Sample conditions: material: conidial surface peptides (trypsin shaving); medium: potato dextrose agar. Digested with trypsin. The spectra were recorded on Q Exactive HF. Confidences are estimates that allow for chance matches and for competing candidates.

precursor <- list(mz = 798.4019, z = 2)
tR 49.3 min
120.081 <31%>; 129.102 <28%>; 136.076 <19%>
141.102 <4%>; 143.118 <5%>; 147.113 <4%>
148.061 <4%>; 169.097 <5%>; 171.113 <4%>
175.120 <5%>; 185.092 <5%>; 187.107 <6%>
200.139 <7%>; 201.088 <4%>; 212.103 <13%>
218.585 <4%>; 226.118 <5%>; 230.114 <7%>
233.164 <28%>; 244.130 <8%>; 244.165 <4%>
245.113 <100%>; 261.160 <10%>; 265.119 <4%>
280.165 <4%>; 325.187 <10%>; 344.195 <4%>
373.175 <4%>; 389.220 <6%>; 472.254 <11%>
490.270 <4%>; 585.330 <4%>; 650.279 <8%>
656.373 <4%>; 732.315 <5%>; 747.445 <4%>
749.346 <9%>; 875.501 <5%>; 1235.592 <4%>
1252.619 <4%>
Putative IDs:
#1 FIQTLYEDKNVPE 0.99
Elemental formula: C73H110N16O24
Calculated mass: 1594.7879 Da
Explained intensity: 62%
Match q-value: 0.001
Source protein: SnoaL-like domain-containing protein (NFIA_106720, A1CX32)
Residues: 58-70
Measured neutral mass: 1594.789 Da
Termini: one end was not made by the enzyme
Order not fixed by the main ion series: F1-I2, L5-N10
Annotated peaks: 148.061 is y1 | 245.113 is y2 | 261.160 is b2 | 389.220 is b3 | 490.270 is b4 | 1252.619 is b10 | 472.254 is b4-18 | 1235.592 is b10-17 | 233.164 is a2 | 212.103 is int(QT-18) | 230.114 is int(QT) | 244.130 is int(DK) | 120.081 is Imm-F | 136.076 is Imm-Y